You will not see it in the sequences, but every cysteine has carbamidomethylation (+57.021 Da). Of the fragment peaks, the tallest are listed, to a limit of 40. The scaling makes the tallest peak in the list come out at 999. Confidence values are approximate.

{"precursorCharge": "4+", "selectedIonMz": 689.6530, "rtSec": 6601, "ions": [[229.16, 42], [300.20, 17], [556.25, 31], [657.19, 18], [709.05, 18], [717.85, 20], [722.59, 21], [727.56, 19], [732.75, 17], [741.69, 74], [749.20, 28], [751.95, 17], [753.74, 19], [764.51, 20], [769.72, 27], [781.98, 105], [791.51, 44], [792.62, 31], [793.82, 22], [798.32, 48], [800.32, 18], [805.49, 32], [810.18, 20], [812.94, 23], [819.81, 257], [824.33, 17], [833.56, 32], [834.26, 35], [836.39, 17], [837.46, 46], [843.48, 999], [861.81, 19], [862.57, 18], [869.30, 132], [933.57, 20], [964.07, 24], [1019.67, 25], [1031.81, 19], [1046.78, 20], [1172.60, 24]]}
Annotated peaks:
  843.48 y24(3+) or b24(3+)
  819.81 b23(3+)
  869.30 b16(2+)
  781.98 b22(3+)
  798.32 b14(2+)
  1019.67 y10
Assignment: DLKEVRETIIANVIAAPARPNAIAPL [90%]
Formula: C123H211N35O36
Calculated monoisotopic mass: 2754.5756 Da
Bond coverage: 4 of 25
From protein: Large ribosomal subunit protein uL10 (rpp0, O74864)
Species: Schizosaccharomyces pombe
Measured neutral mass: 2754.583 Da

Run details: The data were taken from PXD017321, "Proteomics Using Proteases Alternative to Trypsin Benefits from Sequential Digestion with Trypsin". The sample comes from Schizosaccharomyces pombe OY26. Experimental condition: strain: oy26; material: whole cell lysate; extract: in-gel digest with AspN. Enzymatic digestion was performed using Asp-N. Fragmentation was carried out by CID, with LTQ Orbitrap Elite as the instrument. Fragment masses are of low resolution, good to about 0.5 m/z.